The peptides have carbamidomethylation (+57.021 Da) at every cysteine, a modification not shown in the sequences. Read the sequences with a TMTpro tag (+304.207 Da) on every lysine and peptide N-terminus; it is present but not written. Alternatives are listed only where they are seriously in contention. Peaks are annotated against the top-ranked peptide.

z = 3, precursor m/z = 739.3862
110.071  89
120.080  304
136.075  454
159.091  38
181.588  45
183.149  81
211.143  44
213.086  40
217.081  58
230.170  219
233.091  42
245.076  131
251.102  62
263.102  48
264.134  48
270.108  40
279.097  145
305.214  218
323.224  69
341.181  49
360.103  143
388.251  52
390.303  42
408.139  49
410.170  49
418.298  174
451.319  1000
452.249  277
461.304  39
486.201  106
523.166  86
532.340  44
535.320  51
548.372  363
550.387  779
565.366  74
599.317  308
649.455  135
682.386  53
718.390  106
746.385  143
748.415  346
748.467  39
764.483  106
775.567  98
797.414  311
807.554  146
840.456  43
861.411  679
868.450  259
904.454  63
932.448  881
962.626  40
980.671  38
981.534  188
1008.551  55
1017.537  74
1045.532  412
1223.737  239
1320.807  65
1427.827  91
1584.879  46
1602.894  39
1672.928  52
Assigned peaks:
451.319	y1 +K
550.387	y2 +V
649.455	y3 +V
764.483	y4 +D
1008.551	y6 +DE
452.249	b1 +M[Oxidation]
599.317	b2 +F
746.385	b3 +F
861.411	b4 +D
932.448	b5 +A
1045.532	b6 +L
535.320	b2-CH4SO
682.386	b3-CH4SO
797.414	b4-CH4SO
868.450	b5-CH4SO
981.534	b6-CH4SO
718.390	a3
904.454	a5
1017.537	a6
217.081	internal DE-CO
245.076	internal DE
251.102	internal YD-CO
263.102	internal FD
279.097	internal YD
360.103	internal DED
408.139	internal YDE
410.170	internal FFD
523.166	internal YDED
120.080	F immonium
136.075	Y immonium
305.214	cleaved tag
Top hit: M[Oxidation]FFDALYDEDVVK
Conf.: firm, 99%
Modifications: oxidation on M1; Mass error: -0.0 ppm; Species: Mus musculus; Precursor neutral mass: 2215.137 Da

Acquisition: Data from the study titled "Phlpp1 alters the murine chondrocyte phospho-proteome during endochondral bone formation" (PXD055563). The material is from Mus musculus. Sample conditions: material: chondrocytes; extract: total protein (unenriched); fraction: 03. Protease for the digest: trypsin. Which instrument? Orbitrap Fusion Lumos.